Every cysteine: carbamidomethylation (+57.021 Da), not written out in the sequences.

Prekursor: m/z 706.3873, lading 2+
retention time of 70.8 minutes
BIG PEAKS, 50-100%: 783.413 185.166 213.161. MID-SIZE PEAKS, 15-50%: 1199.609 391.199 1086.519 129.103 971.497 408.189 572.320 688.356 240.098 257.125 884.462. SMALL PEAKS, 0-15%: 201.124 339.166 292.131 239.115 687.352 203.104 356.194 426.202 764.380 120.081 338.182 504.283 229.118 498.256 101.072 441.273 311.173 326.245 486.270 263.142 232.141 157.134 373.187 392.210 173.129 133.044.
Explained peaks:
232.141: y2+ +GR
572.320: y6+
783.413: y8+ +PN
392.210: y8++
884.462: y9+ +T
971.497: y10+ +S
1086.519: y11+ +D
1199.609: y12+ +L
213.161: b2+ +VI
326.245: b3+ +L
441.273: b4+ +D
185.166: a2+
201.124: internal LD-CO
229.118: internal LD
Ranking: {"VILDSTPNPGSVGR": "99%"}
Precursor mass error: +9.5 ppm; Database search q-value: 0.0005; Neutral mass: 1410.760 Da; Termini: one end was not made by the enzyme; Order not shown by the fragments: V1-I2, P7-N8, P9-V12, G13-R14

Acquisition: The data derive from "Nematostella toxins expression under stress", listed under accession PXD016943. Organism: Nematostella vectensis. Recorded for this sample: material: whole polyps (3 females pooled); strain: North Carolina population; treatment: control (20 °C, normal conditions). For digestion, trypsin was used. Acquisition details: instrument Q Exactive, fragmentation HCD.